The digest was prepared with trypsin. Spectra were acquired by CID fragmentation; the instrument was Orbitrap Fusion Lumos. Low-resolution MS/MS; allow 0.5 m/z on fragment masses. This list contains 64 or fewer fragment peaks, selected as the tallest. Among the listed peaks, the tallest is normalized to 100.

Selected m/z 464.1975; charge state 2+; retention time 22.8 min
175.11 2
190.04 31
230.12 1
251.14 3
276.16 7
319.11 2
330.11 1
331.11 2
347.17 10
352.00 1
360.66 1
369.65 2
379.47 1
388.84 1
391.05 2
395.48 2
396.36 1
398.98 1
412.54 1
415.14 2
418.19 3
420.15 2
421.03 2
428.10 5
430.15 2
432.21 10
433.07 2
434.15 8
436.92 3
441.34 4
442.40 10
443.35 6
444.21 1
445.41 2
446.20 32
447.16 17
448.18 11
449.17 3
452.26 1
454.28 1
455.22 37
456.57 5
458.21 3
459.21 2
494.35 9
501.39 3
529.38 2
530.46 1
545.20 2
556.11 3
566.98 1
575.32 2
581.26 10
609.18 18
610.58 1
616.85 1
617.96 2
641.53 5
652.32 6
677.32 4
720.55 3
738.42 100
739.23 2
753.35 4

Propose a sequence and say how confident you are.
[+42.0106]-M[+15.9949]EDFATR
Est. probability: 0.99

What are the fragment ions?
175.11 is y_1 | 190.04 is b_1 | 276.16 is y_2 | 347.17 is y_3 | 434.15 is b_3 | 455.22 is parent-H2O++ | 494.35 is y_4 | 581.26 is b_4 | 609.18 is y_5 | 652.32 is b_5 | 738.42 is y_6 | 739.23 is y_6 isotope | 753.35 is b_6

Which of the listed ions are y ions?
y1, y2, y3, y4, y5 and y6.

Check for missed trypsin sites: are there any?
Zero missed sites.

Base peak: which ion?
The peak at m/z 738.42 comes from y_6, that is, the last 6 residues (EDFATR), charge 1+.